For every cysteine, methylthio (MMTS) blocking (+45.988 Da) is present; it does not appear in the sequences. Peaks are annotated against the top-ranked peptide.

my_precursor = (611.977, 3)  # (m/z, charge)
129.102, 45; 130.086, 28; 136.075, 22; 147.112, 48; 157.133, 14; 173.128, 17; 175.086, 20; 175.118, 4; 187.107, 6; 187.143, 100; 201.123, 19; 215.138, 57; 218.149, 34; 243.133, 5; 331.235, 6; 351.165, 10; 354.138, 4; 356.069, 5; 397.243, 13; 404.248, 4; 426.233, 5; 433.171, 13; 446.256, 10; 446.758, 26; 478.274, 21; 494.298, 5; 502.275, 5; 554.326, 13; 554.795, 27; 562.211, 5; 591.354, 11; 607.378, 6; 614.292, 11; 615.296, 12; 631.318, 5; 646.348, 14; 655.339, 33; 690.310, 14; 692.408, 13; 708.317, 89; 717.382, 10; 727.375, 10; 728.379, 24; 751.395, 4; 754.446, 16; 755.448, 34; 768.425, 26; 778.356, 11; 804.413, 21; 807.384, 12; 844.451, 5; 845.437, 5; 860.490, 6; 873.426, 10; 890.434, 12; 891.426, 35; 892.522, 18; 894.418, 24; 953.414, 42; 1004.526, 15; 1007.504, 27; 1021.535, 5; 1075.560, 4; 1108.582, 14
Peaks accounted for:
147.112: y1
129.102: y1-H2O
953.414: y9
655.339: b6
130.086: y1-NH3
768.425: b7
804.413: y8
646.348: y6
717.382: y7
187.107: a2
404.248: y4
751.395: b7-NH3
Ranking:
#1 DVKPTNILCSANQGTVK, 99%
Theoretical neutral mass: 1832.9125 Da | Matched intensity: 24% | Cleavages seen: 8 of 16 | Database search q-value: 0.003 | Taxon: Saccharomyces cerevisiae | Neutral mass: 1832.909 Da
Further peaks fit a co-eluting peptide: TLLSVPGYDEK, 2+, precursor 611.32. Ions: b2 215.138, y6 708.317, y7 807.384, y8 894.418, y9 1007.504

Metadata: The origin of the sample is Saccharomyces cerevisiae. Sample conditions: material: whole cell lysate, affinity pulldown eluate; medium: YPD; time: mid-exponential phase. Proteolysis was carried out with trypsin. Spectra from Q Exactive.